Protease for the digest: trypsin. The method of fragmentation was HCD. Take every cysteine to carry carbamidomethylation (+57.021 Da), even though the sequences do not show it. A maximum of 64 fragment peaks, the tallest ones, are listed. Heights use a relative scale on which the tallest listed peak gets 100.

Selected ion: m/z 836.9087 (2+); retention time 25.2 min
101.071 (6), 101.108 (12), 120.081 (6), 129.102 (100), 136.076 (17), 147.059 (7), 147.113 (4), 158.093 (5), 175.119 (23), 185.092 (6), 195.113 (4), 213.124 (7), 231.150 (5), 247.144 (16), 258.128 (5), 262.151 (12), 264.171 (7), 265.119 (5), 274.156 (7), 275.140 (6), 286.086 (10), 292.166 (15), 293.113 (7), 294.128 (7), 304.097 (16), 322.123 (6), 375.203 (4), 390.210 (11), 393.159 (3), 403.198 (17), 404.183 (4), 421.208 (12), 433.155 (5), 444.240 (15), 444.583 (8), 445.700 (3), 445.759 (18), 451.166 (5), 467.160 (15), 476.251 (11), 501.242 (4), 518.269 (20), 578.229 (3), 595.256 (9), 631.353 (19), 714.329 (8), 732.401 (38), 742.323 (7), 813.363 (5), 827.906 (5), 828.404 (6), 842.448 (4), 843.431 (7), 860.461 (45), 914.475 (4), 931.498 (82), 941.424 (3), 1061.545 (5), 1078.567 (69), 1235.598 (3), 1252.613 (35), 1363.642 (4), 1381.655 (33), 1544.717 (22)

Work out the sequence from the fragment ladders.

The precursor has m/z 836.9087 and charge 2+, which gives a neutral mass of 1671.803 Da.

Here is the y series, read from the C-terminus and starting from water plus a proton (19.018):
y1 175.119: +156.101 = R
y2 262.151: +87.032 = S
y3 390.210: +128.059 = Q
y4 518.269: +128.059 = Q
y5 631.353: +113.084 = L/I
y6 732.401: +101.048 = T
y7 860.461: +128.060 = Q
y8 931.498: +71.037 = A
y9 1078.567: +147.069 = F
From the end of the y ladder to the whole peptide (MH+): 594.24 = a gap (residues unknown)

For the b series, read from the N-terminus and start from a proton (1.007):
b ion 595.256: +594.249 = a gap (residues unknown)
b ion 742.323: +147.067 = F
b ion 813.363: +71.040 = A
b ion 941.424: +128.061 = Q

Sequence with mass gaps: (594.249 Da)FAQTLQQSR. I and L are not distinguished.

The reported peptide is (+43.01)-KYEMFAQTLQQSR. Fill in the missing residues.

(+43.01)-KYEM accounts for the 594.249 gap (calc. 594.247).
The whole peptide comes to 1671.804 Da, against 1671.803 measured.

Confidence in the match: 0.99
Ions assigned:
- y8, 931.498
- y9, 1078.567
- y7, 860.461
- y6, 732.401
- y1, 175.119
- y4, 518.269
- y5, 631.353
- Imm-Y, 136.076
- Imm-K, 101.108
- y2, 262.151
- y3, 390.210
- b4, 595.256
- a5, 714.329
- y7-NH3, 843.431
- b5, 742.323
- int YE, 293.113
- precursor-NH3++, 828.404
- Imm-F, 120.081
- Imm-Q, 101.071
- b6, 813.363
- y1-NH3, 158.093
- int YE-CO, 265.119
- y9-NH3, 1061.545
- precursor-H2O++, 827.906
- y8-NH3, 914.475
- y7-H2O, 842.448
- y4-NH3, 501.242
- b7, 941.424
- b4-NH3, 578.229